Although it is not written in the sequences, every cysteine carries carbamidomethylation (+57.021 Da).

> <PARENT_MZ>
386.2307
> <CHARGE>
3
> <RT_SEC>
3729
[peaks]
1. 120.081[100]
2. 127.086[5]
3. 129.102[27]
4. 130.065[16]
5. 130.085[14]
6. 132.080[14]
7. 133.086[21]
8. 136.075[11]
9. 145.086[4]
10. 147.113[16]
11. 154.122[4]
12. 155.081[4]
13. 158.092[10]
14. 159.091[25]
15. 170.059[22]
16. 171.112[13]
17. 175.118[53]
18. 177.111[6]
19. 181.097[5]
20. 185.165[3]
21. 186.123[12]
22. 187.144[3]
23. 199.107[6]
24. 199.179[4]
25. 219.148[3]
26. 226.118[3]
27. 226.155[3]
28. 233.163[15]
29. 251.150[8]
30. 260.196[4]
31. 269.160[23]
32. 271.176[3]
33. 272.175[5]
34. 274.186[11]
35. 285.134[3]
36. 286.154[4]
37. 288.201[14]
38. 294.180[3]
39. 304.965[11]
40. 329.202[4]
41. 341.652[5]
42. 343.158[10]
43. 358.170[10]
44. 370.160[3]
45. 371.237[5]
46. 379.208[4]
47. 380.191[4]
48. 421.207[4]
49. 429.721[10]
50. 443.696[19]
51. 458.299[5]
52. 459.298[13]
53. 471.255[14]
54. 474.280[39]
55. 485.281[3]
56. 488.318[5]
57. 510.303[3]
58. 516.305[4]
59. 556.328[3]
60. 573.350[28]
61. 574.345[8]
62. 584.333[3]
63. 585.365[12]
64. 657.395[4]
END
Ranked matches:
- KNDLIVWIR [very strong]
PTMs: none; Molecular formula: C54H89N15O13; Cleavages seen: 6 of 8; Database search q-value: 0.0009; Source protein: DNA excision repair protein ERCC-6-like (Ercc6l, Q8BHK9); Position in protein: 365-373; Measured neutral mass: 1155.670 Da; Order not fixed by the main ion series: K1-D3
Interpreted peaks:
mz,ion
158.092,y(1)-NH3+
159.091,Imm-W
175.118,y(1)+
226.118,b(2)-NH3+
271.176,y(2)-NH3+
288.201,y(2)+
343.158,NDL internal
358.170,b(3)+
471.255,b(4)+
474.280,y(3)+
556.328,y(4)-NH3+
573.350,y(4)+
584.333,b(5)+

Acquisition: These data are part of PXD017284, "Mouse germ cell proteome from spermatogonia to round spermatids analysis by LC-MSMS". Species sampled: Mus musculus. The protein sample was treated with trypsin for digestion. Which instrument and fragmentation? Q Exactive HF and HCD.